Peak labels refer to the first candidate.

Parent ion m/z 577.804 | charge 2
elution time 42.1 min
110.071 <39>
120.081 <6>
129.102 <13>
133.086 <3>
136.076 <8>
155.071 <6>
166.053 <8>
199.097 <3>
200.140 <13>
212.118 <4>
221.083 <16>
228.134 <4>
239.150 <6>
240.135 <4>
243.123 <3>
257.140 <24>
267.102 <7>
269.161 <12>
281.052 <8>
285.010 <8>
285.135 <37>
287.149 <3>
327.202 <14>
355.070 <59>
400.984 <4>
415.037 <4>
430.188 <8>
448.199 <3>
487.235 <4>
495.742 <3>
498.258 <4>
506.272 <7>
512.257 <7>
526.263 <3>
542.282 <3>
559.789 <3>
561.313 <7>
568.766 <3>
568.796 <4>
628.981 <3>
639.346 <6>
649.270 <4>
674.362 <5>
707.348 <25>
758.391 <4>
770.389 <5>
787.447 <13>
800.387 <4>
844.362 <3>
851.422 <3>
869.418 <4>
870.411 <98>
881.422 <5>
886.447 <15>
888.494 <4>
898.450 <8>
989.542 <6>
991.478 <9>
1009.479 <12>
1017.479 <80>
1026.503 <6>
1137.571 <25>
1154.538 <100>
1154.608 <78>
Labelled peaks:
110.071: imm. H
239.150: b2-H2O
240.135: b2-NH3
269.161: y2
498.258: b4-H2O
512.257: b8++
526.263: y4
568.796: precursor-H2O++
639.346: y5
758.391: b6
770.389: y6
869.418: b7-NH3
881.422: y7-NH3
886.447: b7
898.450: y7
1009.479: y8-NH3
1026.503: y8
1154.608: precursor
Interpretation: KQQMLEQHL
Certainty: very strong, 99%
Mods: none
Chemical formula: C49H83N15O15S
Explained intensity: 25%
Observed mass: 1153.593 Da
Probably mixed in: HFYSNPARY, 2+, precursor 577.77. Ions: b2 285.135, b3 448.199, y4 506.272, b5 649.270, y6 707.348, y7 870.411, y8 1017.479

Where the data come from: Organism of origin: Homo sapiens. Sample conditions: material: primary tumor tissue (colon); clinical group: mucinous adenocarcinoma; extract: HLA class I peptides (W6/32 immunoprecipitation). Sample preparation did not include digestion with a protease. MS/MS acquired on Orbitrap Ascend.